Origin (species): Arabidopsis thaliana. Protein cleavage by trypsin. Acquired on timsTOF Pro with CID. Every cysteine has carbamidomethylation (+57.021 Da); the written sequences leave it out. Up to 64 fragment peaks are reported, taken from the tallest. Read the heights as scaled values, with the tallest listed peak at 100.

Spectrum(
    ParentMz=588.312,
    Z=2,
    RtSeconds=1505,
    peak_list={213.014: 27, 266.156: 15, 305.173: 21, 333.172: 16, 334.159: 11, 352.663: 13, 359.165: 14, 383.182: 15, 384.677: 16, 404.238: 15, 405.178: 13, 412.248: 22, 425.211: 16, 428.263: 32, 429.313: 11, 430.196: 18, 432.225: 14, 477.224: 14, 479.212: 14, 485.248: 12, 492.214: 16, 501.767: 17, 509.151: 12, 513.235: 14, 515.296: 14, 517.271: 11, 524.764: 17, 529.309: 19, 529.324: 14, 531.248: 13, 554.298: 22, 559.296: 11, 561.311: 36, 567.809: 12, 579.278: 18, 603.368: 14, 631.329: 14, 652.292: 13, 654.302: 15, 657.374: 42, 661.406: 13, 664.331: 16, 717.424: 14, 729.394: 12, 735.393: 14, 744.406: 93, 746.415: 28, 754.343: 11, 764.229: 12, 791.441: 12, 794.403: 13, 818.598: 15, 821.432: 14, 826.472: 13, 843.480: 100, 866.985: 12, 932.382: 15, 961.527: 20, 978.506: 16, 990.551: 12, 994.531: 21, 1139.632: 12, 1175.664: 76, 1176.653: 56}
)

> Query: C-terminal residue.
R, arginine.

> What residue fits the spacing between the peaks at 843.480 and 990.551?
Observed 147.071, residue mass 147.068, matched to phenylalanine (F).

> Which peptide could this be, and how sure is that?
AGGFVSQTPGVR (very strong)

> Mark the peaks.
428.263: y4+, 432.225: b5+, 529.309: y5+, 657.374: y6+, 744.406: y7+, 843.480: y8+, 990.551: y9+